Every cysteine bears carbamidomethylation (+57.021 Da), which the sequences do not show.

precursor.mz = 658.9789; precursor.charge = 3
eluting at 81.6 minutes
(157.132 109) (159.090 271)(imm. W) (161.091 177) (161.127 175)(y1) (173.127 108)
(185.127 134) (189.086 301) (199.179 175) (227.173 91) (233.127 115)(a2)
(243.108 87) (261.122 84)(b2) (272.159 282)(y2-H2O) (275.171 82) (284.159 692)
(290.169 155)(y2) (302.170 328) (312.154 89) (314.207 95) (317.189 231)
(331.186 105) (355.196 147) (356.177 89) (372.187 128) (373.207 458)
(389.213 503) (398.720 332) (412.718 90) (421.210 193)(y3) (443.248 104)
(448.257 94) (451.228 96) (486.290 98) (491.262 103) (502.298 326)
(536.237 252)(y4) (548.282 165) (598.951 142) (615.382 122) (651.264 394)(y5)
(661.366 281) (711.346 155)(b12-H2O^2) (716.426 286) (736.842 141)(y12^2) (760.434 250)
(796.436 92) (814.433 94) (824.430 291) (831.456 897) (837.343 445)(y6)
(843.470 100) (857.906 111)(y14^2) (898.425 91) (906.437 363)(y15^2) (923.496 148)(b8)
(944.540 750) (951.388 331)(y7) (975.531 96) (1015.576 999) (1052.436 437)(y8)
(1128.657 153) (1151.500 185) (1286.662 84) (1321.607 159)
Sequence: YPIEHGIITNWDDMEK[Methyl] - about even; or YPIEHGIITNWDDME[Methyl]K - about even
Same sequence; the site is what is uncertain.

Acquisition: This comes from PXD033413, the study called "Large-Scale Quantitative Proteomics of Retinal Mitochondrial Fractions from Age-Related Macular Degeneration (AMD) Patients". Sample from Homo sapiens. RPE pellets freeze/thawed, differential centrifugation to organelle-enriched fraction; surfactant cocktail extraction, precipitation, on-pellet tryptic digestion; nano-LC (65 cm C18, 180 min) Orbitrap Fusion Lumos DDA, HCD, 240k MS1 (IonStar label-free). Conditions of this sample: material: retinal pigment epithelium, organelle-enriched fraction; clinical group: no AMD (Minnesota Grading System stage 1). Protease used: trypsin. Instrument used: Orbitrap Fusion Lumos.